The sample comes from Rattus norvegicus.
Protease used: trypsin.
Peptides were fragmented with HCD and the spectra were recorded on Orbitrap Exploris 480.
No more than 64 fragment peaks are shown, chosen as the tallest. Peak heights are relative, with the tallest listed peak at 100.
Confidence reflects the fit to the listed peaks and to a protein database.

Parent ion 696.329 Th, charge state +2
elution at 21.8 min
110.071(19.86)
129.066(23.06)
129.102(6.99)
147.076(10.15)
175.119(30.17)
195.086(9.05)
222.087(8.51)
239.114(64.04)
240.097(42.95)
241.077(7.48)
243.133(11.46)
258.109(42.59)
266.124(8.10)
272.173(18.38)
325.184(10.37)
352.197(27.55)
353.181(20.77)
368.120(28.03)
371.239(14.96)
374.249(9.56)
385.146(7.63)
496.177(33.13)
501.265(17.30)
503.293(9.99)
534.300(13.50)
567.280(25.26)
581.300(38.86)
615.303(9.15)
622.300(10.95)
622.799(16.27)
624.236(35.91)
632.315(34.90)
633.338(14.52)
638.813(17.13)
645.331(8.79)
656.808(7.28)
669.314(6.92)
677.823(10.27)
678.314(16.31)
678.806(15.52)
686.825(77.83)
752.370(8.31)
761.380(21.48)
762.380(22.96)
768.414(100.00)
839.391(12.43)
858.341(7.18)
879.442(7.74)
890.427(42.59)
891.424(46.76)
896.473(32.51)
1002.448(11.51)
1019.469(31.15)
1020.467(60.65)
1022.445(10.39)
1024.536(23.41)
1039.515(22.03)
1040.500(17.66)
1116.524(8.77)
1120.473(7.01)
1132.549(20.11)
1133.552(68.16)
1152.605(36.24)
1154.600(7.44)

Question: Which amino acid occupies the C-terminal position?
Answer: Arginine (R).

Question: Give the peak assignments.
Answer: y6 (768.41); y9(2+) (581.30); b5 (624.24); b4 (496.18); y7 (896.47); y1 (175.12); b3 (368.12); y8 (1024.54); Imm-H (110.07); y2 (272.17); y10(2+) (638.81); y3 (371.24); y4 (534.30); y7-NH3 (879.44); b7 (858.34); b9 (1120.47)

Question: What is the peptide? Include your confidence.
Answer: DDHQQPHYVPR
Estimated confidence: high, 99%
Other possibilities: none
Probable co-eluting peptide: EQLEEEEEAKR/2 at m/z 695.33, with b2 (258.11); y3 (374.25); y4 (503.29); y6 (761.38); y8 (1019.47); y9 (1132.55)